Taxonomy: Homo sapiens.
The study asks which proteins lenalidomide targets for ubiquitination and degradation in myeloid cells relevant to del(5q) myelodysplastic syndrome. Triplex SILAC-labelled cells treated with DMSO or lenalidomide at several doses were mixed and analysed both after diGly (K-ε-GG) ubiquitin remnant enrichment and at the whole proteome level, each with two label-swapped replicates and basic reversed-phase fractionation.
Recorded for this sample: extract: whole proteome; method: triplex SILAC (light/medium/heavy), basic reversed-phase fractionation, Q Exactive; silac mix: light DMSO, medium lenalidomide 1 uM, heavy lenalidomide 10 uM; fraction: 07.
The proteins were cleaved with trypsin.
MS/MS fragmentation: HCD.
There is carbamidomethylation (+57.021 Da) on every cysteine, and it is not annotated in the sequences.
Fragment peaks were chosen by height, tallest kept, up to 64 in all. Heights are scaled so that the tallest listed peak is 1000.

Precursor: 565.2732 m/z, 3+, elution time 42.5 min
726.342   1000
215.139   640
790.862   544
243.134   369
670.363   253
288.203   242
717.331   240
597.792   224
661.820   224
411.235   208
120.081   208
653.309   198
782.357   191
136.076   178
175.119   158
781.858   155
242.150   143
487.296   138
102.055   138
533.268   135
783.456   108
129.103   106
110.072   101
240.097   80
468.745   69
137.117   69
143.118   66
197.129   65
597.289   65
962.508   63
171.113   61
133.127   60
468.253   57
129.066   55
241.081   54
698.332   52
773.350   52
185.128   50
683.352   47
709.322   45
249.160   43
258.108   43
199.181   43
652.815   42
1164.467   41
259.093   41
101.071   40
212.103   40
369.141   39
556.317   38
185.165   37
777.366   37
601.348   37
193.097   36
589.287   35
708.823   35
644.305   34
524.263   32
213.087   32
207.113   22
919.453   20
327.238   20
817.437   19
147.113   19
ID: LEEQEEDTFRELR (prob. 99%)
PTMs: none
Formula: C71H112N20O28
Monoisotopic mass: 1692.7955 Da
Species: Homo sapiens
Measured neutral mass: 1692.798 Da
Identified fragments: immonium Q 101.071 | immonium E 102.055 | immonium F 120.081 | y1 175.119 | a2 215.139 | EQ-H2O internal 240.097 | EE-H2O internal 241.081 | b2 243.134 | EQ internal 258.108 | EE internal 259.093 | y2 288.203 | y6++ 411.235 | y7++ 468.745 | y8-H2O++ 524.263 | y8++ 533.268 | y4-NH3 556.317 | y9++ 597.792 | y10-H2O++ 652.815 | y10-NH3++ 653.309 | y10++ 661.820 | y11-H2O++ 717.331 | y11++ 726.342 | y12-H2O++ 781.858 | y12-NH3++ 782.357 | y12++ 790.862